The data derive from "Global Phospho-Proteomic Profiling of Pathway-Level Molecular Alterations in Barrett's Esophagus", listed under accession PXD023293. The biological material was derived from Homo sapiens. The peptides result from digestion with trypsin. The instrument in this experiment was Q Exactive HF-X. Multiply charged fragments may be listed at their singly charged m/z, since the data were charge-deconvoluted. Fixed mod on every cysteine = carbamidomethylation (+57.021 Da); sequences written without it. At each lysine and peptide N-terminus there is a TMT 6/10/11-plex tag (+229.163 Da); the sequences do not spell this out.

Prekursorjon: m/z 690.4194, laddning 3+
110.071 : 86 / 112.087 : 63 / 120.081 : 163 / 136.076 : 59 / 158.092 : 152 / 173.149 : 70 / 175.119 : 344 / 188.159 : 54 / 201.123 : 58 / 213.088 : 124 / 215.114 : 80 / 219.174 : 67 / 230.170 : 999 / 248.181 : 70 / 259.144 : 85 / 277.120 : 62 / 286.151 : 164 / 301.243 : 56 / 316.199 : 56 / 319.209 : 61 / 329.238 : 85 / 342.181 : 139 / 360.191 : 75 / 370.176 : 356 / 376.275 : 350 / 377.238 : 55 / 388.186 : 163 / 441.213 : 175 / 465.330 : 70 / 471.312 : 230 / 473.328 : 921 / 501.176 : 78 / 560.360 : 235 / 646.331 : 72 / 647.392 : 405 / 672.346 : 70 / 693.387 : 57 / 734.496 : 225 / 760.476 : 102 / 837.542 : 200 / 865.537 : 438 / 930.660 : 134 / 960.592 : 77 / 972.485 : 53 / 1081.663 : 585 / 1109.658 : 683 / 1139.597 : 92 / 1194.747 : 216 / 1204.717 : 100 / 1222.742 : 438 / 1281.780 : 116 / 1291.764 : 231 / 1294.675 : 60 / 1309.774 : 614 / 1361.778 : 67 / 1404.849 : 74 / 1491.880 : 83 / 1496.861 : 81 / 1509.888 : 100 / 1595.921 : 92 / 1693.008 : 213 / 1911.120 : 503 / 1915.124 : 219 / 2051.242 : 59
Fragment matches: 120.081 (immonium F); 201.123 (internal LS); 230.170 (whole tag); 376.275 (y1); 377.238 (b1); 473.328 (y2); 560.360 (y3); 647.392 (y4); 734.496 (b2); 760.476 (y5); 837.542 (a3); 865.537 (b3); 960.592 (y7); 1081.663 (a5); 1109.658 (b5); 1194.747 (a6); 1204.717 (y9); 1222.742 (b6); 1281.780 (a7); 1291.764 (b7-H2O); 1309.774 (b7); 1404.849 (b8-H2O); 1491.880 (b9-H2O); 1509.888 (b9); 1693.008 (y11)
Proposed peptide: FKMPFLSISSPK - 99%
Error: +0.0 ppm; Intensity explained: 63%; Cleavages seen: 10 of 11; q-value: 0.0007; Protein match: Neuroblast differentiation-associated protein AHNAK (AHNAK, Q09666); Residues: 3403-3414; Order not shown by the fragments: P4-F5